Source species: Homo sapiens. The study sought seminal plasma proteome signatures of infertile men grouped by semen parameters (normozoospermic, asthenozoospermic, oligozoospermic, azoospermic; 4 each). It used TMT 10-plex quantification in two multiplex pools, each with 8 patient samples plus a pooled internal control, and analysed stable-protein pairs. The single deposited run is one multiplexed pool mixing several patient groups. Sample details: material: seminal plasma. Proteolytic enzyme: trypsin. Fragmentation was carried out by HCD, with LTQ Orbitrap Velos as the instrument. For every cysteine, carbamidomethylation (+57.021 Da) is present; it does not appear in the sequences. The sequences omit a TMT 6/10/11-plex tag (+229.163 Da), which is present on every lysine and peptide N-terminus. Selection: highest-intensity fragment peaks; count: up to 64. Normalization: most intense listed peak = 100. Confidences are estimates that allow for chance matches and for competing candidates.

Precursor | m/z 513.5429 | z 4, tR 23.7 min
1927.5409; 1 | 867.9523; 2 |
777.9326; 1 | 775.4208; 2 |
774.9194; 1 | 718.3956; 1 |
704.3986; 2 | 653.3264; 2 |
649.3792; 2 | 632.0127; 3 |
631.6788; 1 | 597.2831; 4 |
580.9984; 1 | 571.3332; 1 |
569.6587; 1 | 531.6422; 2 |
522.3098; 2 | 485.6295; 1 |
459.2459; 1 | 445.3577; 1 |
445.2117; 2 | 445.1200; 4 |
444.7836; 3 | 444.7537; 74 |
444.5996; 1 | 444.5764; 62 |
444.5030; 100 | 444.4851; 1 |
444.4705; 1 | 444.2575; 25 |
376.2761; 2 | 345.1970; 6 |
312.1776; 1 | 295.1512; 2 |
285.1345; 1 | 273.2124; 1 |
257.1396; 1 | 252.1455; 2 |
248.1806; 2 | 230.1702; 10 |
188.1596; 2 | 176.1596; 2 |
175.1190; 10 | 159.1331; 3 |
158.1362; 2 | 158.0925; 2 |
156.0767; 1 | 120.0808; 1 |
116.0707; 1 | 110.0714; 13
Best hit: DHDKSKGHFHR
Assignment confidence: 90%
Next best: none in contention
Mods: only the fixed ones
Calculated mass: 2050.1429 Da
Mass error: -0.2 ppm
Explained intensity: 15%
Backbone bonds with an ion: 6 of 10
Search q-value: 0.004
Species: Homo sapiens
Measured neutral mass: 2050.142 Da
Stretches of unproven order: H2-D3, K4-K6, G7-H8
Peaks accounted for: H immonium = 110.0714, tag ion = 230.1702, y1 = 175.1190, b1 = 345.1970, b3 = 597.2831, y1-NH3 = 158.0925, y2-NH3 = 295.1512, b8^3 = 531.6422, y5 = 653.3264, y10^3 = 569.6587, y3 = 459.2459, y8^3 = 485.6295, y2 = 312.1776, F immonium = 120.0808